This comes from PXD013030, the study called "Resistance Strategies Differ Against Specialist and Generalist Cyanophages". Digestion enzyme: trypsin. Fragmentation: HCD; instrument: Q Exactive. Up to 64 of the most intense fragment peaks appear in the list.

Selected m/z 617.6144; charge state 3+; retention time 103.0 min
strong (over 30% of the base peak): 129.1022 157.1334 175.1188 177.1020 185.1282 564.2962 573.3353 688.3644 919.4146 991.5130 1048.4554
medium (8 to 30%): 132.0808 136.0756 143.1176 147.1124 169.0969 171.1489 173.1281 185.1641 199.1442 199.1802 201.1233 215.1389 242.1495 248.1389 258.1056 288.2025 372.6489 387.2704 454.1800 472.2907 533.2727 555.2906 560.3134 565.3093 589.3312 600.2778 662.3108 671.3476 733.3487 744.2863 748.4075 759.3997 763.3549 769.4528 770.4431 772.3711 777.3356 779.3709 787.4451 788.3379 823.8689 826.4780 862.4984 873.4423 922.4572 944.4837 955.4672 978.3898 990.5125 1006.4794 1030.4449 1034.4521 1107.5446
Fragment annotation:
175.1188 → y1+
387.2704 → y3+
573.3353 → y5+
688.3644 → y6+
759.3997 → y7+
873.4423 → y8+
944.4837 → y9+
1107.5446 → y10+
823.8689 → y15++
744.2863 → b6+
372.6489 → b6++
454.1800 → b7++
978.3898 → b8+
671.3476 → y6-NH3+
177.1020 → a1+
248.1389 → a2+
136.0756 → Y immonium
Rank 1: (cam)-FADSHEYANADGELVR (medium) / FADSH(cam)EYANADGELVR (very low)
Observed mass: 1849.821 Da